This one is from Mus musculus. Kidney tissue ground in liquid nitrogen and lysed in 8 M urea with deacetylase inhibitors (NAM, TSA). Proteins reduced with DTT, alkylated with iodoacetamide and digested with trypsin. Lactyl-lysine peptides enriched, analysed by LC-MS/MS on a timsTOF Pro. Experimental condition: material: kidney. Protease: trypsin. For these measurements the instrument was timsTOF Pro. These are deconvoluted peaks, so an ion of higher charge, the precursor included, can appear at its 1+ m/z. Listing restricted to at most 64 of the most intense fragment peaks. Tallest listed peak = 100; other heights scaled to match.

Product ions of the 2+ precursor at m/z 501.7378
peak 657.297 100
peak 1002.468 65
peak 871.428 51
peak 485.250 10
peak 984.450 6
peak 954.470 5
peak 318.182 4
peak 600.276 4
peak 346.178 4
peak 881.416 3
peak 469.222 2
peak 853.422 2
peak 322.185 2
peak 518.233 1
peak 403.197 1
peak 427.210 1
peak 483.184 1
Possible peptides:
  MK[hydroxyisobutyryl]GDYFR, probable
Molecular formula: C45H67N11O13S; Explained intensity: 94%; Measured neutral mass: 1001.461 Da; Order not shown by the fragments: F6-R7
Matched peaks: y5 = 657.297, precursor = 1002.468, y6 = 871.428, y3 = 485.250, a2 = 318.182, y4 = 600.276, b2 = 346.178, y6-H2O = 853.422, y2 = 322.185, b4 = 518.233, b3 = 403.197, y6-H2O++ = 427.210, int GDYF = 483.184